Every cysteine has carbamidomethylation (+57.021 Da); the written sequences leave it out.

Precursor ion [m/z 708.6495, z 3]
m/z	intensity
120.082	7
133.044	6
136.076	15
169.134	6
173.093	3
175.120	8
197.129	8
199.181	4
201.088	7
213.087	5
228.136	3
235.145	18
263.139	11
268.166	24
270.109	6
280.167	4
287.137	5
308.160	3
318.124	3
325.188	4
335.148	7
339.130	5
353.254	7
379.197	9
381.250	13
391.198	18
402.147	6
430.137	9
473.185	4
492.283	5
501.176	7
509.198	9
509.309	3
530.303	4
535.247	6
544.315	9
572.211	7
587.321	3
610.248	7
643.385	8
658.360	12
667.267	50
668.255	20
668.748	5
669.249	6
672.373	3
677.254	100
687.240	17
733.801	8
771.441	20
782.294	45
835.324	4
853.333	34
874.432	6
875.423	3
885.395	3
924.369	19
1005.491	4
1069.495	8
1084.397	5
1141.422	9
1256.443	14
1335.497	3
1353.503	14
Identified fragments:
ion	m/z
y1 +R	175.120
y2 +C	335.148
y5 +GT(fo)M(ox)	668.255
y11	1256.443
y12 +P	1353.503
y12++	677.254
y13++ +L	733.801
b2 +YV	263.139
b3 +Q	391.198
b5 +PV	587.321
b6 +A	658.360
b7 +L	771.441
y2-NH3	318.124
y12-H2O	1335.497
y12-NH3++	668.748
a2	235.145
int PVA	268.166
int VQP	325.188
int PVAL	381.250
immonium C(cam)	133.044
immonium Y	136.076
y12-NH3++ isotope	669.249
Rank 1: YVQPVALPNGCAADGT(fo)M(ox)CR
Certainty: 90%
Modified residues: formylation on T16 and oxidation on M17
Chemical formula: C87H138N26O30S3
Calculated mass: 2122.9234 Da
Precursor mass error: +1.5 ppm
Share of listed intensity explained: 47%
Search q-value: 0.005

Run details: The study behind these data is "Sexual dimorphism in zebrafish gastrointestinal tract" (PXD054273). This one is from Danio rerio. Digestion enzyme: trypsin. Acquisition: HCD on Q Exactive HF.